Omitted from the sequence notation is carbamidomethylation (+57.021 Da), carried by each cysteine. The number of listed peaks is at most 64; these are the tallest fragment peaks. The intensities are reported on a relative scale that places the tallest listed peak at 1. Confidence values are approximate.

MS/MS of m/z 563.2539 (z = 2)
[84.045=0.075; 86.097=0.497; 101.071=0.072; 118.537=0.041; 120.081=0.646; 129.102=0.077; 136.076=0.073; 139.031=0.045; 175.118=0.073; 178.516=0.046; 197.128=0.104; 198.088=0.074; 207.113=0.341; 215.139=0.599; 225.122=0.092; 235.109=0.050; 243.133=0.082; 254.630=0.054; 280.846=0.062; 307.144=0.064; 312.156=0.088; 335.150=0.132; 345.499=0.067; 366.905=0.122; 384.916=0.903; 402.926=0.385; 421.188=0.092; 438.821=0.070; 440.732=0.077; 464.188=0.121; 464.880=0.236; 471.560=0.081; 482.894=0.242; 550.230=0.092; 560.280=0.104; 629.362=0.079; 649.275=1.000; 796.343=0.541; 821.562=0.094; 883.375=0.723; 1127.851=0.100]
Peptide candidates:
* ELSFGQECR (99%)
Mods: only the fixed ones
Elemental formula: C46H72N14O17S
Monoisotopic mass: 1124.4921 Da
Mass error: +1.1 ppm
Bonds covered: 6 of 8
Peak labels:
  175.118 y1
  335.150 y2
  464.188 y3
  649.275 y5
  796.343 y6
  883.375 y7
  243.133 b2
  225.122 b2-H2O
  312.156 b3-H2O
  215.139 a2
  207.113 int. SF-CO
  235.109 int. SF
  84.045 imm. E-H2O
  86.097 imm. L/I
  101.071 imm. Q
  120.081 imm. F

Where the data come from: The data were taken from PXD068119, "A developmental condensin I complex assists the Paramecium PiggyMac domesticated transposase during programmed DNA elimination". The origin of the sample is Paramecium tetraurelia. The enzyme used for digestion was trypsin. Data acquired on timsTOF Pro 2.